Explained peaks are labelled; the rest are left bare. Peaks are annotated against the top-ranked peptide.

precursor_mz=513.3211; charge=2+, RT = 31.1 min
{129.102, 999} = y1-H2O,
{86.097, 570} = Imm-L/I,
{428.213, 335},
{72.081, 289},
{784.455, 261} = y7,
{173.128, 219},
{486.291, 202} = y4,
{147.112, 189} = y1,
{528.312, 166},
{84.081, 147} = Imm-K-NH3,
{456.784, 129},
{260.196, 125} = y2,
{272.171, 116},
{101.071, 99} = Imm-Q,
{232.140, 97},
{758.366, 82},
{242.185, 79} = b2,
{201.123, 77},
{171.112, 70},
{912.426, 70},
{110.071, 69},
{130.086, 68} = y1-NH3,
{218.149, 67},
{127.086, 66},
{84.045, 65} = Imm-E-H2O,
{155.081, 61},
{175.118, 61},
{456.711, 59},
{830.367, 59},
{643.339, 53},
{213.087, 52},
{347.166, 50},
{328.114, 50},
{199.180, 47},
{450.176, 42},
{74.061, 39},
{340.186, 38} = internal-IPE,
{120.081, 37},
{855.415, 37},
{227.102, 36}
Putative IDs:
  LKGQIPEIK | 99%
Modifications: none
Calculated mass: 1024.6281 Da
Matched intensity: 53%
Probable co-eluting peptide: LGPDDPNVAK, charge 2, m/z 513.27; its peaks: b2 171.112, y2 218.149, y5 528.312, y6 643.339, y7 758.366, y8 855.415

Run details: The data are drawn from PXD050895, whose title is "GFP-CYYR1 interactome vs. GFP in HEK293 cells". Sample organism: Homo sapiens. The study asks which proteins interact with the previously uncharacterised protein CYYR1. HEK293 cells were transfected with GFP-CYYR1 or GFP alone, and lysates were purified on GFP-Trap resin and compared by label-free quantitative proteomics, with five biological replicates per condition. Protease: trypsin. Note that the data were acquired on Q Exactive HF-X with HCD fragmentation.